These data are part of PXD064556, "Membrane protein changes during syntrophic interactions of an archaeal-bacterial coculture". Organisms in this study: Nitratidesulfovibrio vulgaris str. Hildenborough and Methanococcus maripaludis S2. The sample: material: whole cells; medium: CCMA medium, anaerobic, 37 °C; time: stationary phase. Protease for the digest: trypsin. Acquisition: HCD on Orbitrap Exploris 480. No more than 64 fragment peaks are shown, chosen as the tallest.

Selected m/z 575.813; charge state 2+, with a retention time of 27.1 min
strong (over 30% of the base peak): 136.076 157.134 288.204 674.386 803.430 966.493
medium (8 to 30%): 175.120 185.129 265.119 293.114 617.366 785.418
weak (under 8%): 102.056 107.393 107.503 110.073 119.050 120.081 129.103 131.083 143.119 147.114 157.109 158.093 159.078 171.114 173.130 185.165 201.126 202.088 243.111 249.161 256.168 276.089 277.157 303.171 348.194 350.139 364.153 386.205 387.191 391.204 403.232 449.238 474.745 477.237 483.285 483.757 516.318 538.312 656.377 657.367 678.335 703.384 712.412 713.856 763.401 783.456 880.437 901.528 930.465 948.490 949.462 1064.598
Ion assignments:
175.120 y1 +R
288.204 y2 +L
403.232 y3 +D
516.318 y4 +L
617.366 y5 +T
674.386 y6 +G
803.430 y7 +E
966.493 y8 +Y
185.129 b2 +AI
348.194 b3 +Y
477.237 b4 +E
157.109 y1-H2O
158.093 y1-NH3
386.205 y3-NH3
656.377 y6-H2O
785.418 y7-H2O
948.490 y8-H2O
949.462 y8-NH3
474.745 y8-H2O^2
157.134 a2
131.083 GT-CO internal
159.078 GT internal
249.161 IY-CO internal
265.119 YE-CO internal
277.157 IY internal
293.114 YE internal
350.139 YEG internal
387.191 GTLD internal
102.056 immonium E
136.076 immonium Y
Possible identities:
#1 AIYEGTLDLR | 99%
Mods: none; Chemical formula: C51H83N13O17; Monoisotopic mass: 1149.6030 Da; Cleavages seen: 8 of 9; Protein: 1-(5-phosphoribosyl)-5-[(5-phosphoribosylamino)methylideneamino] imidazole-4-carboxamide isomerase (hisA, P62353); Protein's organism: Nitratidesulfovibrio vulgaris; Precursor neutral mass: 1149.611 Da; Residues whose order the peaks leave open: A1-I2